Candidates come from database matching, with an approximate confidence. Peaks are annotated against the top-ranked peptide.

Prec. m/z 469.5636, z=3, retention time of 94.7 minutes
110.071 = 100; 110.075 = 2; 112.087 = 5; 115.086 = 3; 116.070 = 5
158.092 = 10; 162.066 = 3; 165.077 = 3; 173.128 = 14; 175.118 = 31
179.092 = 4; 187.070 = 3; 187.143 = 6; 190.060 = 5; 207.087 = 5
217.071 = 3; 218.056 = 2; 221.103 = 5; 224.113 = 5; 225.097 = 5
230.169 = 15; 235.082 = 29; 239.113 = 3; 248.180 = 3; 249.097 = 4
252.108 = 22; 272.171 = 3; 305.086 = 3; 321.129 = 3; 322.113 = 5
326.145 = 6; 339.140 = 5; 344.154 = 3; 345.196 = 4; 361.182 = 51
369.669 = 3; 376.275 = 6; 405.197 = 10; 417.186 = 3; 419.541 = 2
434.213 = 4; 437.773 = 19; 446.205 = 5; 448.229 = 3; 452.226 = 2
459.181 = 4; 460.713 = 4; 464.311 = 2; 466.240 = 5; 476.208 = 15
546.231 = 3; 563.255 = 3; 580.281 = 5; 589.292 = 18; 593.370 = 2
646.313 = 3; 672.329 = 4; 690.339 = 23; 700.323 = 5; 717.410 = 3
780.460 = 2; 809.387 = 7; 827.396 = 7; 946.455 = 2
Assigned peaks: 175.118 (y1 +R), 361.182 (y3 +GE), 476.208 (y4 +D), 589.292 (y5 +L), 690.339 (y6 +T), 827.396 (y7 +H), 252.108 (b2 +NH), 339.140 (b3 +S), 452.226 (b4 +L), 580.281 (b5 +Q), 466.240 (b8++ +HTL), 158.092 (y1-NH3), 344.154 (y3-NH3), 459.181 (y4-NH3), 672.329 (y6-H2O), 809.387 (y7-H2O), 405.197 (y7-H2O++), 235.082 (b2-NH3), 321.129 (b3-H2O), 322.113 (b3-NH3), 434.213 (b4-H2O), 563.255 (b5-NH3), 224.113 (a2), 187.070 (internal GE), 207.087 (internal HS-H2O), 221.103 (internal HT-H2O), 225.097 (internal HS), 239.113 (internal HT), 110.071 (Imm-H), 112.087 (Imm-R-NH3)
First choice: NHSLQHTLDGER
Confidence in the match: secure
Modifications: none | Chemical formula: C57H91N21O21 | Theoretical neutral mass: 1405.6698 Da | Share of listed intensity explained: 72% | Bond coverage: 9 of 11 | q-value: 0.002 | Neutral mass: 1405.669 Da

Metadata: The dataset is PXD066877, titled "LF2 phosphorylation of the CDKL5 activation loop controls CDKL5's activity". The biological source of the sample is Chlamydomonas reinhardtii. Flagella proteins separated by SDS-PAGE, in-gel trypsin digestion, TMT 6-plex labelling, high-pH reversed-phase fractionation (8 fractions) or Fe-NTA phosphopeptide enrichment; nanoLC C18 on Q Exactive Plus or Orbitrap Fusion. Recorded for this sample: method: TMT 6-plex, Q Exactive Plus. Peptides were produced with trypsin as the protease. Ion dissociation was performed by HCD.